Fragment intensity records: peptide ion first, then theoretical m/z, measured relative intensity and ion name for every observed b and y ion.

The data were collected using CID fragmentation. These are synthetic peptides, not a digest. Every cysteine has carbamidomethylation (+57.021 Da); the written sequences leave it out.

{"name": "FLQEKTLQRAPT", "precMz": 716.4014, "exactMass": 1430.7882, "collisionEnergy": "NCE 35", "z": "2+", "peaks": [[217.118, 5.0, "y2"], [261.160, 4.0, "b2"], [288.155, 3.0, "y3"], [343.203, 2.0, "y6++"], [389.218, 16.0, "b3"], [444.257, 12.0, "y4"], [457.775, 3.0, "y8++"], [494.777, 2.0, "b8++"], [518.261, 13.0, "b4"], [522.296, 7.0, "y9++"], [572.315, 29.0, "y5"], [586.325, 14.0, "y10++"], [608.346, 28.0, "b10++"], [642.867, 22.0, "y11++"], [646.356, 16.0, "b5"], [656.872, 100.0, "b11++"], [685.399, 60.0, "y6"], [747.404, 6.0, "b6"], [786.447, 44.0, "y7"], [860.488, 4.0, "b7"], [914.542, 22.0, "y8"], [988.546, 6.0, "b8"], [1043.584, 17.0, "y9"], [1144.647, 6.0, "b9"], [1171.643, 6.0, "y10"], [1215.684, 16.0, "b10"]]}

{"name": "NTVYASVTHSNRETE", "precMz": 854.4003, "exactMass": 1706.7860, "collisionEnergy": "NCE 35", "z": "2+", "peaks": [[315.166, 7.0, "b3"], [478.230, 4.0, "b4"], [487.220, 3.0, "y8++"], [534.252, 5.0, "y4"], [549.267, 4.0, "b5"], [580.271, 4.0, "y10++"], [615.789, 10.0, "y11++"], [636.299, 3.0, "b6"], [648.295, 13.0, "y5"], [665.829, 10.0, "b12++"], [697.321, 42.0, "y12++"], [730.350, 35.0, "b13++"], [735.327, 47.0, "y6"], [746.855, 39.0, "y13++"], [780.874, 29.0, "b14++"], [797.379, 11.0, "y14++"], [836.415, 35.0, "b8"], [872.386, 48.0, "y7"], [973.433, 100.0, "y8"], [1060.506, 9.0, "b10"], [1072.502, 25.0, "y9"], [1159.534, 58.0, "y10"], [1174.549, 5.0, "b11"], [1230.571, 40.0, "y11"], [1393.634, 42.0, "y12"], [1492.703, 4.0, "y13"]]}

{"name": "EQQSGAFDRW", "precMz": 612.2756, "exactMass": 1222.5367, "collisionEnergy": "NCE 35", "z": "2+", "peaks": [[205.097, 19.0, "y1"], [258.108, 6.0, "b2"], [361.198, 25.0, "y2"], [386.167, 3.0, "b3"], [419.696, 3.0, "y7++"], [473.199, 5.0, "b4"], [476.225, 52.0, "y3"], [483.725, 22.0, "y8++"], [510.231, 12.0, "b9++"], [530.221, 3.0, "b5"], [547.754, 7.0, "y9++"], [601.258, 7.0, "b6"], [623.294, 100.0, "y4"], [694.331, 24.0, "y5"], [748.326, 2.0, "b7"], [751.352, 60.0, "y6"], [838.384, 64.0, "y7"], [863.353, 3.0, "b8"], [966.443, 22.0, "y8"], [1019.454, 16.0, "b9"]]}

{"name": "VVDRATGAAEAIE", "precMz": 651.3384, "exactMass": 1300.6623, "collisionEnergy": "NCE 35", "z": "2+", "peaks": [[261.145, 7.0, "y2"], [314.171, 2.0, "b3"], [332.182, 3.0, "y3"], [385.711, 2.0, "b8++"], [421.230, 2.0, "b9++"], [461.224, 5.0, "y4"], [470.272, 3.0, "b4"], [485.751, 6.0, "b10++"], [494.757, 2.0, "y10++"], [521.270, 55.0, "b11++"], [532.261, 5.0, "y5"], [541.309, 17.0, "b5"], [552.270, 3.0, "y11++"], [577.812, 100.0, "b12++"], [601.804, 9.0, "y12++"], [603.298, 5.0, "y6"], [642.357, 27.0, "b6"], [660.320, 2.0, "y7"], [699.378, 2.0, "b7"], [761.368, 3.0, "y8"], [770.416, 10.0, "b8"], [841.453, 11.0, "b9"], [970.495, 12.0, "b10"], [988.506, 2.0, "y10"], [1041.532, 34.0, "b11"], [1103.533, 2.0, "y11"], [1154.616, 6.0, "b12"]]}

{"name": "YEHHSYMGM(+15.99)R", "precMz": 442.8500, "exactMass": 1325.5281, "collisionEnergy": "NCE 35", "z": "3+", "peaks": [[175.119, 5.3, "y1"], [255.612, 3.5, "y4++"], [284.119, 7.0, "b4++"], [293.113, 31.6, "b2"], [327.635, 10.5, "b5++"], [337.143, 7.0, "y5++"], [379.176, 15.8, "y3"], [380.659, 10.5, "y6++"], [409.167, 42.1, "b6++"], [430.172, 14.0, "b3"], [449.189, 17.5, "y7++"], [474.687, 7.0, "b7++"], [503.198, 3.5, "b8++"], [510.216, 45.6, "y4"], [517.718, 100.0, "y8++"], [567.231, 12.3, "b4"], [576.716, 3.5, "b9++"], [582.240, 31.6, "y9++"], [654.263, 7.0, "b5"], [673.280, 8.8, "y5"], [760.312, 12.3, "y6"], [817.326, 3.5, "b6"], [897.371, 3.5, "y7"]]}

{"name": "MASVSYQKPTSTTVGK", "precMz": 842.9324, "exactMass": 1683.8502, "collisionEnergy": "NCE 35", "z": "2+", "peaks": [[290.117, 2.5, "b3"], [303.203, 2.5, "y3"], [389.185, 3.8, "b4"], [404.250, 6.2, "y4"], [448.221, 1.2, "b8++"], [476.217, 3.8, "b5"], [496.747, 2.5, "b9++"], [505.298, 6.2, "y5"], [523.796, 6.2, "y10++"], [547.271, 2.5, "b10++"], [592.330, 5.0, "y6"], [605.327, 8.8, "y11++"], [639.281, 5.0, "b6"], [641.311, 3.8, "b12++"], [648.843, 13.7, "y12++"], [691.835, 2.5, "b13++"], [693.378, 7.5, "y7"], [698.378, 16.2, "y13++"], [741.369, 1.2, "b14++"], [741.894, 52.5, "y14++"], [767.339, 38.7, "b7"], [769.880, 6.2, "b15++"], [777.412, 12.5, "y15++"], [790.430, 100.0, "y8"], [895.434, 8.8, "b8"], [918.525, 41.3, "y9"], [1046.584, 21.3, "y10"], [1093.535, 7.5, "b10"], [1180.567, 3.8, "b11"], [1209.647, 22.5, "y11"], [1281.614, 5.0, "b12"], [1296.679, 42.5, "y12"], [1382.662, 5.0, "b13"], [1395.748, 2.5, "y13"], [1481.730, 18.8, "b14"], [1482.780, 7.5, "y14"], [1538.752, 3.8, "b15"]]}

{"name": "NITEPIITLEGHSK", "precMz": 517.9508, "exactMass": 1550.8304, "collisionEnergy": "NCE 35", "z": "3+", "peaks": [[228.134, 6.0, "b2"], [499.287, 2.0, "y9++"], [547.814, 3.0, "y10++"], [612.335, 2.0, "y11++"], [662.859, 100.0, "y12++"]]}

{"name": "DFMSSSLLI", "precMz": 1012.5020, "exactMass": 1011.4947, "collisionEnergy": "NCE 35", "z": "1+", "peaks": [[445.302, 3.0, "y4"], [532.334, 1.0, "y5"], [568.207, 1.0, "b5"], [619.366, 5.0, "y6"], [655.239, 2.0, "b6"], [750.407, 27.0, "y7"], [768.323, 31.0, "b7"], [881.407, 100.0, "b8"], [897.475, 2.0, "y8"]]}

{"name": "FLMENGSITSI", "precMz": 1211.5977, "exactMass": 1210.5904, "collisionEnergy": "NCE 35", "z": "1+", "peaks": [[520.298, 4.0, "y5"], [521.243, 14.0, "b4"], [577.319, 4.0, "y6"], [635.286, 12.0, "b5"], [691.362, 30.0, "y7"], [692.307, 14.0, "b6"], [779.339, 22.0, "b7"], [820.405, 42.0, "y8"], [892.423, 100.0, "b8"], [951.445, 50.0, "y9"], [993.471, 60.0, "b9"], [1064.529, 4.0, "y10"], [1080.503, 90.0, "b10"]]}

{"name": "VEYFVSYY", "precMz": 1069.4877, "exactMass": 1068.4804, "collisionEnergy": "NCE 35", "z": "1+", "peaks": [[345.145, 1.0, "y2"], [392.182, 4.0, "b3"], [531.245, 2.0, "y4"], [539.250, 15.0, "b4"], [638.318, 36.0, "b5"], [678.313, 6.0, "y5"], [725.350, 18.0, "b6"], [841.377, 14.0, "y6"], [888.414, 100.0, "b7"], [970.419, 1.0, "y7"]]}

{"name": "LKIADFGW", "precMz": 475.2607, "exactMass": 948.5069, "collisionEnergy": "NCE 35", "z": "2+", "peaks": [[205.097, 47.0, "y1"], [242.186, 37.0, "b2"], [262.119, 25.0, "y2"], [271.171, 2.0, "b5++"], [344.705, 2.0, "b6++"], [355.270, 9.0, "b3"], [373.216, 9.0, "b7++"], [409.187, 25.0, "y3"], [418.719, 19.0, "y7++"], [426.307, 54.0, "b4"], [524.214, 45.0, "y4"], [541.334, 29.0, "b5"], [595.251, 10.0, "y5"], [688.403, 20.0, "b6"], [708.335, 100.0, "y6"], [745.424, 39.0, "b7"], [836.430, 5.0, "y7"]]}